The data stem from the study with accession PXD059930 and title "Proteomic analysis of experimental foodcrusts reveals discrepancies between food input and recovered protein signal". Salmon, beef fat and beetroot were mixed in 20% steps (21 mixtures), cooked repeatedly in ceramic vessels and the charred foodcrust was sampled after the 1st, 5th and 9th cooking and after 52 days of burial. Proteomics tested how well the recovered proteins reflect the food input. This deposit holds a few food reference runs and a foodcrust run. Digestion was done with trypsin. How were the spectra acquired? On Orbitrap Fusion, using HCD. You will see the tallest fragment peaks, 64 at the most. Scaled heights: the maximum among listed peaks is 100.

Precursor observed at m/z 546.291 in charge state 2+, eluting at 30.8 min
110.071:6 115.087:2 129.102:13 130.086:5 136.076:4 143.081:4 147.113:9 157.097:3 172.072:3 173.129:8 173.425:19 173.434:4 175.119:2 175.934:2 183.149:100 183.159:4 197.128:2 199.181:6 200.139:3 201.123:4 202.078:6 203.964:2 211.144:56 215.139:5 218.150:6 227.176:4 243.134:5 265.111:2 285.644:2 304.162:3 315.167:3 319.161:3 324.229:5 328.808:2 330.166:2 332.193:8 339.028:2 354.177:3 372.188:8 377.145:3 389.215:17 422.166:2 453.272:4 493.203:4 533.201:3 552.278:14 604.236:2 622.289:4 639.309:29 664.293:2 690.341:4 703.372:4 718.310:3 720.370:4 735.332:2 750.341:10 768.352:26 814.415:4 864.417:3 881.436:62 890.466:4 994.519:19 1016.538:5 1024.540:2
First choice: PLLESYGNAK
ID confidence: 0.99
Also possible: none found
Share of listed intensity explained: 78%
Cleavages seen: 9 of 9
Measured neutral mass: 1090.567 Da
Fragment annotation:
147.113: y1
218.150: y2
332.193: y3
389.215: y4
552.278: y5
639.309: y6
768.352: y7
881.436: y8
994.519: y9
211.144: b2
324.229: b3
453.272: b4
703.372: b6
129.102: y1-H2O
130.086: y1-NH3
200.139: y2-H2O
201.123: y2-NH3
315.167: y3-NH3
372.188: y4-NH3
622.289: y6-NH3
750.341: y7-H2O
864.417: y8-NH3
183.149: a2
172.072: GN internal
199.181: LL-CO internal
215.139: LE-CO internal
227.176: LL internal
243.134: LE internal
330.166: LES internal
422.166: SYGN internal
136.076: Y immonium